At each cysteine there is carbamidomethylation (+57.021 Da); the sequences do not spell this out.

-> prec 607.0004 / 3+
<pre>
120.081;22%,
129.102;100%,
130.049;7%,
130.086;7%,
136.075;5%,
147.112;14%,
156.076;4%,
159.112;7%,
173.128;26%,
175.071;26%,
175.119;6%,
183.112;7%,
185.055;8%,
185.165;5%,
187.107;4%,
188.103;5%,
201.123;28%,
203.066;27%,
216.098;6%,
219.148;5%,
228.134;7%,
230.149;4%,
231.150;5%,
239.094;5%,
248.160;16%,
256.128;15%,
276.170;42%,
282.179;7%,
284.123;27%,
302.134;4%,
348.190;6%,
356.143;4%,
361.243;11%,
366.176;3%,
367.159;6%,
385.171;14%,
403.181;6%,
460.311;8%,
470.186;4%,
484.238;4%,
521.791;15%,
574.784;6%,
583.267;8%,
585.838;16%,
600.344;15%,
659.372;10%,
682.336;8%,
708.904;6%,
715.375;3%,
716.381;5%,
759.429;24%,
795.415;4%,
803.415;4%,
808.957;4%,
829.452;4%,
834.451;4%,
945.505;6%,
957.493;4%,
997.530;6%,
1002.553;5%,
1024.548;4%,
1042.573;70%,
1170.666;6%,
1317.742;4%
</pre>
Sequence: DSVTVFKPEENIVLTK (0.99)
Molecular formula: C82H135N19O27; Calculated mass: 1817.9775 Da; Share of listed intensity explained: 80%; Bonds covered: 10 of 15; Source protein: Sulfide:quinone oxidoreductase, mitochondrial (sqor, Q54DK1); Measured neutral mass: 1817.979 Da
Fragment annotation:
120.081: imm F
129.102: y1-H2O
130.086: y1-NH3
147.112: y1
159.112: int(SV-CO)
173.128: int(VT-CO)
175.071: a2
183.112: int(VT-H2O)
185.055: b2-H2O
187.107: int(SV)
201.123: int(VT)
203.066: b2
228.134: int(NI)
230.149: y2-H2O
248.160: y2
276.170: int(FK)
284.123: b3-H2O
302.134: b3
348.190: int(TVF)
356.143: int(PEE)
361.243: y3
385.171: b4-H2O
403.181: b4
460.311: y4
470.186: int(PEEN)
484.238: b5-H2O
521.791: y9^2
583.267: int(PEENI)
585.838: y10^2
659.372: y11^2
682.336: int(PEENIV)
708.904: y12^2
759.429: y13^2
808.957: y14^2
1042.573: y9
1170.666: y10
1317.742: y11

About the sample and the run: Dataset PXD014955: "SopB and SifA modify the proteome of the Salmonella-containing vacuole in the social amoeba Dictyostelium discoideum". Species in the dataset: Dictyostelium discoideum and Salmonella enterica subsp. enterica serovar Typhimurium str. 14028S. Vacuole-enriched fractions run on NuPAGE 4-12% gel, each lane cut into 10 slices, reduced, alkylated, in-gel trypsin digestion, C18 desalting; nano-LC (EASY-nLC 1000, 15 cm C18, 30 min gradient) on Q Exactive Plus, DDA top-10 HCD. Experimental condition: fraction: gel slice 5. Enzyme: trypsin. Method used for fragmentation: HCD.